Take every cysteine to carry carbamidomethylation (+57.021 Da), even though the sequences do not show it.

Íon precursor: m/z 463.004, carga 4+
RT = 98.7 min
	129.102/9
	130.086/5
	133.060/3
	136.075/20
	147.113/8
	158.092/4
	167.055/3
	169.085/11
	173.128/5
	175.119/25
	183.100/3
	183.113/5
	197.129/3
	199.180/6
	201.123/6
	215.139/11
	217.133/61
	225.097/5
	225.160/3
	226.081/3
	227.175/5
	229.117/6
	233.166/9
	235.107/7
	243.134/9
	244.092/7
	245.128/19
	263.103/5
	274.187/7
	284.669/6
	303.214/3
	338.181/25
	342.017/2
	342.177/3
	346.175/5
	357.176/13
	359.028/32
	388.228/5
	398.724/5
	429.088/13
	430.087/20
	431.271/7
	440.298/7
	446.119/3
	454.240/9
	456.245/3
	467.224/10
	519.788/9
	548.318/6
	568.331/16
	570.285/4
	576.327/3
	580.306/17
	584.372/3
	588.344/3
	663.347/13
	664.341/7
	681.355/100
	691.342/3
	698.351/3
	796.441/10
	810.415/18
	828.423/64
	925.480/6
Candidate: IDQVNQLLELDHQKR - 0.99
Modifications: none; Elemental formula: C79H133N25O26; Calculated mass: 1847.9854 Da; Matched intensity: 19%; Protein's organism: Mus musculus; Precursor neutral mass: 1847.987 Da
Peaks accounted for: y1 = 175.119; y2 = 303.214; y3 = 431.271; y4 = 568.331; y4++ = 284.669; y6 = 796.441; y6++ = 398.724; y7 = 925.480; y8++ = 519.788; y9++ = 576.327; b2 = 229.117; b3 = 357.176; b4 = 456.245; b5 = 570.285; b6 = 698.351; y1-NH3 = 158.092; y7-H2O++ = 454.240; a2 = 201.123

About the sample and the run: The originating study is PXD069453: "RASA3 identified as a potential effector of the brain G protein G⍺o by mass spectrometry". The sample comes from Mus musculus. Proteins were digested with trypsin. Measured on Q Exactive Plus.